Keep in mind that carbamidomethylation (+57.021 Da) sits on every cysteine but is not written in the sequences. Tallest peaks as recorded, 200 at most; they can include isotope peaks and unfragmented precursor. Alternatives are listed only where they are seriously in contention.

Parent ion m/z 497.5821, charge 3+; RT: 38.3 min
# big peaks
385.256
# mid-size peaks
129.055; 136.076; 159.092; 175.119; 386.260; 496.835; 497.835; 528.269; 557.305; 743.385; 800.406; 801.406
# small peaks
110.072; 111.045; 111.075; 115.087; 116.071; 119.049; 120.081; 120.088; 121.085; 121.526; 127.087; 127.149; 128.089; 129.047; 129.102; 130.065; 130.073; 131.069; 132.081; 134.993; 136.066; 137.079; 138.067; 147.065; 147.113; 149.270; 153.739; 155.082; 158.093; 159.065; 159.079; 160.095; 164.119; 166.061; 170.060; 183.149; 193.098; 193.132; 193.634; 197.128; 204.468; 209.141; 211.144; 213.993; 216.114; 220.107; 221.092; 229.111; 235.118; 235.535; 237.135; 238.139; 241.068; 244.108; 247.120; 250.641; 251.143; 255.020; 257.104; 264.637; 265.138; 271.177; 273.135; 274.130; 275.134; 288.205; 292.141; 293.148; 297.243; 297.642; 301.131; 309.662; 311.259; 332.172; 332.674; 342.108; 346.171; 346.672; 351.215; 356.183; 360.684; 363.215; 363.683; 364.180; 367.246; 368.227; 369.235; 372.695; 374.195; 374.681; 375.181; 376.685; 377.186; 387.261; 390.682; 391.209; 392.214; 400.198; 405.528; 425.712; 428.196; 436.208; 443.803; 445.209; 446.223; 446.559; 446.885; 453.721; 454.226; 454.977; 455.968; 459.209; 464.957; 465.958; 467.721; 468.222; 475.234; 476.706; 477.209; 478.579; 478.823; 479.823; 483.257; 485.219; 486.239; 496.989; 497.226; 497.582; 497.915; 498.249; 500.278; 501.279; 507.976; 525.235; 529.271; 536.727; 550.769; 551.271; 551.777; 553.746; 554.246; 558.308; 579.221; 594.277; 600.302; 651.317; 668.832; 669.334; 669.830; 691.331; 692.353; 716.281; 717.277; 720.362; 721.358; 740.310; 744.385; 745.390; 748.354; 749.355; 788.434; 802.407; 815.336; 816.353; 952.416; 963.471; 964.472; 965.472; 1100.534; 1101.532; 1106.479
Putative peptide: GPHVHYGWGDPIR - very high
Modified residues: none
Chemical formula: C69H95N21O17
Monoisotopic mass: 1489.7215 Da
Precursor error: +2.0 ppm
Share of listed intensity explained: 69%
Backbone bonds with an ion: 10 of 12
Protein match: Fibroblast growth factor 19 (FGF19, O95750)
Order not shown by the fragments: G1-P2, G9-D10
Annotation: H immonium at 110.072; H immonium 13C at 111.075; a2+ at 127.087; a2+ 13C at 128.089; Y immonium at 136.076; Y immonium 13C at 137.079; b2+ at 155.082; y1-NH3+ at 158.093; W immonium at 159.092; W immonium 13C at 160.095; y1+ at 175.119; PI-CO internal at 183.149; YG-CO internal at 193.098; y3++ at 193.132; y3++ 13C at 193.634; HV-CO internal at 209.141; PI internal at 211.144; GW-CO internal at 216.114; YG internal at 221.092; PH internal at 235.118; HV internal at 237.135; HV internal 13C at 238.139; GW internal at 244.108; b5++ at 264.637; b5++ 13C at 265.138; y2-NH3+ at 271.177; HY-CO internal at 273.135; b3-H2O+ at 274.130; b3-H2O+ 13C at 275.134; y2+ at 288.205; b3+ at 292.141; HY internal at 301.131; b6++ at 346.171; b6++ 13C at 346.672; a4+ at 363.215; y6-NH3++ at 363.683; y3-H2O+ at 367.246; y3-NH3+ at 368.227; HVH internal at 374.195; b7++ at 374.681; b7++ 13C at 375.181; y3+ at 385.256; y3+ 13C at 386.260; y3+ 13C2 at 387.261; b4+ at 391.209; b4+ 13C at 392.214; VHY internal at 400.198; y11+++ at 446.223; y11+++ 13C at 446.559; b8++ at 467.721; b8++ 13C at 468.222; y4-NH3+ at 483.257; parent+++ at 497.582; parent+++ 13C at 497.915; parent+++ 13C2 at 498.249; a5+ at 500.278; a5+ 13C at 501.279; b5+ at 528.269; b5+ 13C at 529.271; y9++ at 550.769; y9++ 13C at 551.271; y9++ 13C2 at 551.777; b10++ at 553.746; b10++ 13C at 554.246; y5+ at 557.305; y5+ 13C at 558.308; y10++ at 600.302; y11++ at 668.832; y11++ 13C at 669.334; y11++ 13C2 at 669.830; b6+ at 691.331; a7+ at 720.362; y6+ at 743.385; y6+ 13C at 744.385; y6+ 13C2 at 745.390; b7+ at 748.354; b7+ 13C at 749.355; y7+ at 800.406; y7+ 13C at 801.406; y7+ 13C2 at 802.407; y8+ at 963.471; y8+ 13C at 964.472; y8+ 13C2 at 965.472; y9+ at 1100.534; y9+ 13C at 1101.532; b10+ at 1106.479

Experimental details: Source organism: Homo sapiens. The experiment used HCD for fragmentation.